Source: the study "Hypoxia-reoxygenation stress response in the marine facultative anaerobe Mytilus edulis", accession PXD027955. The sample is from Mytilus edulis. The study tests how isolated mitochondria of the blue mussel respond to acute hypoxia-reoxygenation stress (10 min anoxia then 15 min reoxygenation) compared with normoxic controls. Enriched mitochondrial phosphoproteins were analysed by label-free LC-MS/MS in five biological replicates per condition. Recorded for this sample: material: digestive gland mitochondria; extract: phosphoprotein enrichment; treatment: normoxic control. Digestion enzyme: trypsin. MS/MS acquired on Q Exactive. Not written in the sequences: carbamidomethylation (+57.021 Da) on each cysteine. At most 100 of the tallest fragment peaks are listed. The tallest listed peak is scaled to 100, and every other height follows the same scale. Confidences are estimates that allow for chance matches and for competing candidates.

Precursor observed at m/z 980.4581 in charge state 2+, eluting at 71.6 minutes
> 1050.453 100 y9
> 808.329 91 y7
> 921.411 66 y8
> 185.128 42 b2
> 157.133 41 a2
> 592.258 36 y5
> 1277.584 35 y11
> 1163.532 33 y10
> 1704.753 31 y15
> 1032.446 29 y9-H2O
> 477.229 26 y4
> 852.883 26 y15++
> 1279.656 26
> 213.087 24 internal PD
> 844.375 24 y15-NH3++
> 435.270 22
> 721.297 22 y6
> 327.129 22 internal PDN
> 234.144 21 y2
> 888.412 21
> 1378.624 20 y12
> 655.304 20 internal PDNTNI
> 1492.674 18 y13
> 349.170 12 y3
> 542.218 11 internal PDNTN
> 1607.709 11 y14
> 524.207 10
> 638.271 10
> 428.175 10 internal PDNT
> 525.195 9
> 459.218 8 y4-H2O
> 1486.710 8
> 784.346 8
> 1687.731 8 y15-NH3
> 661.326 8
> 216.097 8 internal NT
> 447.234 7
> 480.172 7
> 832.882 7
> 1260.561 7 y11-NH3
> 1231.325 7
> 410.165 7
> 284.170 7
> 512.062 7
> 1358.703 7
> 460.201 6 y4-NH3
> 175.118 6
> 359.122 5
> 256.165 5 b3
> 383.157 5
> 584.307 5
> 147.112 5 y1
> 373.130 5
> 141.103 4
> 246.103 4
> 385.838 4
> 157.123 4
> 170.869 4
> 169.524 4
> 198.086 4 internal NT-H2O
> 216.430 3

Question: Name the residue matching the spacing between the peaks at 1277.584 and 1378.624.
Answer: Peak-to-peak difference 101.040; matches threonine (T), residue mass 101.048.

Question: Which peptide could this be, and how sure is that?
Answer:
1. AIAPDNTNIEISEDQDSK | almost certain

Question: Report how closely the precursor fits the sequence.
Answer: The m/z should be 980.4607 in theory, so the error is -2.7 ppm.

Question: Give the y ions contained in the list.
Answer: y1, y2, y3, y4, y5, y6, y7, y8, y9, y10, y11, y12, y13, y14 and y15.